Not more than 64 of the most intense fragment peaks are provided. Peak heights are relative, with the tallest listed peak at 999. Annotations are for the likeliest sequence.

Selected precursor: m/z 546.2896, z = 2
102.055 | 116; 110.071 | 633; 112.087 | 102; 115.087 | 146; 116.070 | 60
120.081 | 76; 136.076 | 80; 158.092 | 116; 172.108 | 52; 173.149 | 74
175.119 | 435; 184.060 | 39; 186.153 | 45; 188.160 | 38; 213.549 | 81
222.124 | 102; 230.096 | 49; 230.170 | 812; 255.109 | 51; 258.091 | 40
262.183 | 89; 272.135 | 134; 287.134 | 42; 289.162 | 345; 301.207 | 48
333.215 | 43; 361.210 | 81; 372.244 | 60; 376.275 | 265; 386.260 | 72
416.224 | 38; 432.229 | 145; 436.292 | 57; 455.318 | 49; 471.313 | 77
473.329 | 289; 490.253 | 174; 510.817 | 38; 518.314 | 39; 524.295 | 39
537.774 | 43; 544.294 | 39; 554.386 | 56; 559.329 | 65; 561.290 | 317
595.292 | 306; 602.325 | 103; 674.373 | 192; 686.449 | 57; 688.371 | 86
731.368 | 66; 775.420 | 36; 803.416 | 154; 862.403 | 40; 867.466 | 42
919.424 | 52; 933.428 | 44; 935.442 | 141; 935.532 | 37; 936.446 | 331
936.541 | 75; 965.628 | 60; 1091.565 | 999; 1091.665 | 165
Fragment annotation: immonium E 102.055; immonium R-NH3 112.087; y(1)-NH3 158.092; y(1) 175.119; tag ion 230.170; y(2)-NH3 272.135; y(2) 289.162; a(1) 333.215; b(1) 361.210; b(2) 490.253; p-NH3^2 537.774; b(3) 561.290; y(5) 602.325; b(4) 674.373; y(6) 731.368; a(5) 775.420; b(5) 803.416; p 1091.565
Potential peptides:
#1 [+229.1629]-MEALENR [0.98]
Molecular formula: C42[13C]4H79N12[15N]O15S
Monoisotopic mass: 1090.5644 Da
Precursor error: +0.2 ppm
Backbone bonds with an ion: 6 of 6
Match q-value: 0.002
Source protein: Matrilin-2 (MATN2, O00339)
Stretches of unproven order: none

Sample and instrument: Sample species: Homo sapiens. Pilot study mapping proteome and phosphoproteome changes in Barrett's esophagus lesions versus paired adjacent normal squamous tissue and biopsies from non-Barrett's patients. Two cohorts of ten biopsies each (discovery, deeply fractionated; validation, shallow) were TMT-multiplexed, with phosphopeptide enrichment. The protein sample was treated with trypsin for digestion. MS/MS acquired on Q Exactive HF-X. Fragment peaks have been charge-reduced to 1+ wherever their charge could be determined.